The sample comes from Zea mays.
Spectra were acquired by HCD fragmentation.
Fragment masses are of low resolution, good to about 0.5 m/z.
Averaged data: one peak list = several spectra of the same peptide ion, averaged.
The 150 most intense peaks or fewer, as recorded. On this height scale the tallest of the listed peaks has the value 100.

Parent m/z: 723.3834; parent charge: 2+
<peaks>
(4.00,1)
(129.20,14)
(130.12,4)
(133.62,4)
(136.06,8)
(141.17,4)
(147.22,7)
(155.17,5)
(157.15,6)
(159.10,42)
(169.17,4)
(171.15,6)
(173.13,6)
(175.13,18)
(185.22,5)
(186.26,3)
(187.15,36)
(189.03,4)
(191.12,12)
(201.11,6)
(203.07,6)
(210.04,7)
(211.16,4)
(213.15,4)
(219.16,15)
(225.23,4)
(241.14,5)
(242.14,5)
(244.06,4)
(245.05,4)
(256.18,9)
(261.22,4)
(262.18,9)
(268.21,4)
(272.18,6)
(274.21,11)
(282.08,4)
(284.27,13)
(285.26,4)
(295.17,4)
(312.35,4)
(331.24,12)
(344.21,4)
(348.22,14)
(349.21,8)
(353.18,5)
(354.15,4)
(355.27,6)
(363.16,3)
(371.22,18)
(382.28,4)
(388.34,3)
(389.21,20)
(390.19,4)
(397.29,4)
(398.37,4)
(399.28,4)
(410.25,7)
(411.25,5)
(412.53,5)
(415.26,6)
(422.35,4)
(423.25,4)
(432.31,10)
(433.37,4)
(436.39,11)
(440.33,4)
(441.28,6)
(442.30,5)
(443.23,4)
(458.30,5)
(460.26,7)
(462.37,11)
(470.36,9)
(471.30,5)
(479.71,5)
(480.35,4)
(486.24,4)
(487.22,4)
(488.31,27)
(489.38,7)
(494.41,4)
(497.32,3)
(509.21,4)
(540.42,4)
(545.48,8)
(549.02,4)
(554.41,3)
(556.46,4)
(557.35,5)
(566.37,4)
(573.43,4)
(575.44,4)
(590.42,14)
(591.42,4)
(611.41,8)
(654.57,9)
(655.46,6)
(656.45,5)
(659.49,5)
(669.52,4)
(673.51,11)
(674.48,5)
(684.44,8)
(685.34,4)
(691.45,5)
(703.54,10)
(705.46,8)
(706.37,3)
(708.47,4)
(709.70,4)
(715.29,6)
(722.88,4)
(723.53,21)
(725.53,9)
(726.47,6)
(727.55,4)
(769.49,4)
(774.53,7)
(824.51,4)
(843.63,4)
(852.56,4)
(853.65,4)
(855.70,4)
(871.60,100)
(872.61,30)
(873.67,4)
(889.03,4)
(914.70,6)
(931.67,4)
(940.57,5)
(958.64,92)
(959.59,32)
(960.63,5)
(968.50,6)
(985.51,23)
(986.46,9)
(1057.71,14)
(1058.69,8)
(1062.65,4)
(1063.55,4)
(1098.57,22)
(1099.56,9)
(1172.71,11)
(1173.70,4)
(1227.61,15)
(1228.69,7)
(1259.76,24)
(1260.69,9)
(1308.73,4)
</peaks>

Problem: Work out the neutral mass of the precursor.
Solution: 1444.752 Da, from (m/z − 1.00728) × 2.

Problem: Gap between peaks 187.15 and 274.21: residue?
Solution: A gap of 87.06 fits serine (S), residue mass 87.03.

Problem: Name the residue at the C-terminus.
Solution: Residue: arginine (R).

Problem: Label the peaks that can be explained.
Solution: 157.15 = y1-H2O; 159.10 = a2; 169.17 = b2-H2O; 175.13 = y1; 187.15 = b2; 256.18 = b3-H2O; 262.18 = y2; 274.21 = b3; 331.24 = y3-H2O; 371.22 = b4-H2O; 389.21 = b4; 390.19 = b4 isotope; 436.39 = y8²⁺; 462.37 = y4; 470.36 = b5-H2O; 488.31 = b5; 489.38 = b5 isotope; 557.35 = b6-H2O; 575.44 = b6; 590.42 = y5; 591.42 = y5 isotope; 703.54 = y6; 774.53 = y7; 853.65 = y8-H2O; 871.60 = y8; 872.61 = y8 isotope; 940.57 = y9-H2O; 958.64 = y9; 959.59 = y9 isotope; 1057.71 = y10; 1058.69 = y10 isotope; 1172.71 = y11; 1173.70 = y11 isotope; 1259.76 = y12; 1260.69 = y12 isotope

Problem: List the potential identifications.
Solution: SVSDVSPALQLSSR (confidence 99%)

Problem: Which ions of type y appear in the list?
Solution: y1, y2, y4, y5, y6, y7, y8, y9, y10, y11 and y12.